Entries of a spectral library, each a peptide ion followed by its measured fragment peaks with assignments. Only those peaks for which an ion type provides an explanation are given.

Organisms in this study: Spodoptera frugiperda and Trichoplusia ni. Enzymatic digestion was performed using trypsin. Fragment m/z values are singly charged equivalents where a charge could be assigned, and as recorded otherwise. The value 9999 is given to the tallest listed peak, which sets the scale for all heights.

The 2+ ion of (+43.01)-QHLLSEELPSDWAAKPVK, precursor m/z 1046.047
129.103 (1472) = y1-H2O
309.130 (9999) = b2
343.236 (4724) = y3
422.214 (7709) = b3
471.334 (1495) = y4
535.302 (2452) = b4
628.275 (1402) = internal-PSDWAA
799.486 (2313) = y7
880.421 (1715) = b7
960.522 (1743) = y17++
993.499 (1833) = b8
1098.590 (7592) = y10
1556.790 (7167) = y14
1669.879 (2063) = y15
Est. probability: 90%